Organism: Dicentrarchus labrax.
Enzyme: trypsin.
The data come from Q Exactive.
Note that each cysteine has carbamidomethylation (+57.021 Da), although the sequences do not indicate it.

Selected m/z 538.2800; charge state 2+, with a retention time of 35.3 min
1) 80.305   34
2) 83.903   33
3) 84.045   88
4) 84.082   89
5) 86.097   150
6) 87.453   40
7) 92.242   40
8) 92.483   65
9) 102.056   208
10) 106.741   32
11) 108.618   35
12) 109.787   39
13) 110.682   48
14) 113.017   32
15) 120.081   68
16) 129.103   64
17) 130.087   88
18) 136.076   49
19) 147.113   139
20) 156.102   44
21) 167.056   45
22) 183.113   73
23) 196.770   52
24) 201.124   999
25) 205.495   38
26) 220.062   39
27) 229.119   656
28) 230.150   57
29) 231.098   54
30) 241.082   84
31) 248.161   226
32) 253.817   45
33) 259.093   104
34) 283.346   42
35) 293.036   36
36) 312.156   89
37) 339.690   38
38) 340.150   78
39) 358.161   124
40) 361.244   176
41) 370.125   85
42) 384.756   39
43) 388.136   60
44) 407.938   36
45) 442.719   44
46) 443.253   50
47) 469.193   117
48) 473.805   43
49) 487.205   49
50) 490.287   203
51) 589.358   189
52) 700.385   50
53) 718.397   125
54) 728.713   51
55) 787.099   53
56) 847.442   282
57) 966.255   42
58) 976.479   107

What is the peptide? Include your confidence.
VEEEVELTK [0.99]

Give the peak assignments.
84.045 immonium E-H2O; 84.082 immonium K-NH3; 86.097 immonium L/I; 102.056 immonium E; 129.103 y1-H2O+; 130.087 y1-NH3+; 147.113 y1+; 201.124 a2+; 229.119 b2+; 230.150 y2-H2O+; 231.098 int. EE-CO; 241.082 int. EE-H2O; 248.161 y2+; 259.093 int. EE; 340.150 b3-H2O+; 358.161 b3+; 361.244 y3+; 370.125 int. EEE-H2O; 388.136 int. EEE; 443.253 int. VELT; 469.193 b4-H2O+; 487.205 b4+; 490.287 y4+; 589.358 y5+; 700.385 y6-H2O+; 718.397 y6+; 847.442 y7+; 976.479 y8+

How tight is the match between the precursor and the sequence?
Compared with the calculated m/z (538.2795), the error amounts to +0.9 ppm.

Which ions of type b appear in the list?
b2, b3 and b4.

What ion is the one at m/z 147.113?
The signal at m/z 147.113 corresponds to y1+, namely the last residue (K), charge 1+.